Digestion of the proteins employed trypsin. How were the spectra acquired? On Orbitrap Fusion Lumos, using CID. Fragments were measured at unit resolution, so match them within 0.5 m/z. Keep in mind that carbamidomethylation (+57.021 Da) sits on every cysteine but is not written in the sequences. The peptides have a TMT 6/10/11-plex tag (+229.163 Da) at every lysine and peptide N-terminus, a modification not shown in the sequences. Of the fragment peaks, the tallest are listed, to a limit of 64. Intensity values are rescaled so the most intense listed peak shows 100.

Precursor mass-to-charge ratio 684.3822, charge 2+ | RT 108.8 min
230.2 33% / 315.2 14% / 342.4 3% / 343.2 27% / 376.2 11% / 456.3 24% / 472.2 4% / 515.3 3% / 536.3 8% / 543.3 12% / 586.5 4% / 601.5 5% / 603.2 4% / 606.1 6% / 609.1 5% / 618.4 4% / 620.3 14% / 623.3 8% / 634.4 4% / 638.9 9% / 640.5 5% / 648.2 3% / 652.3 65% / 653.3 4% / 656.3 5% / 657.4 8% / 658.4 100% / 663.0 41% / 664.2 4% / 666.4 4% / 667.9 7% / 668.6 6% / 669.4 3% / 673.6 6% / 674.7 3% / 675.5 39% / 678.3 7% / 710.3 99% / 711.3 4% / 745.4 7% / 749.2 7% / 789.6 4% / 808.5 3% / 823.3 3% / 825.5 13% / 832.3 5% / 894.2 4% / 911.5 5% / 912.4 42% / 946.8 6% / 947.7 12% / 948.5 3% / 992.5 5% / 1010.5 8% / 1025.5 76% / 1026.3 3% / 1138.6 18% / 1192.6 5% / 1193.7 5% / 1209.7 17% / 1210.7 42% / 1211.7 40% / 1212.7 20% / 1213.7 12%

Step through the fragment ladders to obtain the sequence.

Precursor m/z = 684.3822, charge = 2+, neutral mass = 1366.750 Da.

Series: y; read from: C-terminus; start: water plus a proton (19.018):
y1 376.2: +357.2 = K(+229.16)
y2 536.3: +160.1 = C(+57.02)
y3 623.3: +87.0 = S
y4 710.3: +87.0 = S
y5 825.5: +115.2 = D
y6 912.4: +86.9 = S
y7 1025.5: +113.1 = L/I
Taking the last y ion from MH+ leaves 342.3 = L/I with the terminal +229.16

b-ion ladder, read starting at the N-terminus, from a single proton (1.007):
b1 343.2: +342.2 = L/I with the terminal +229.16
b2 456.3: +113.1 = L/I
b3 543.3: +87.0 = S
b4 658.4: +115.1 = D
b5 745.4: +87.0 = S
b6 832.3: +86.9 = S
b7 992.5: +160.2 = C(+57.02)
From: last b ion; to: whole peptide (MH+ - H2O); difference: 357.2 = K(+229.16)

The match is the peptide ILSDSSCK. Its calculated mass is 1366.753 Da. The mass differences alone cannot distinguish L from I.

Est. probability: 99%
Matched peaks:
y1 376.2
y2 536.3
y3 623.3
y4 710.3
y5 825.5
y6 912.4
y7 1025.5
b1 343.2
b2 456.3
b3 543.3
b4 658.4
b5 745.4
b6 832.3
b7 992.5
b4-H2O 640.5
a1 315.2
a3 515.3
parent-H2O^2 675.5
y4 13C 711.3
y7 13C 1026.3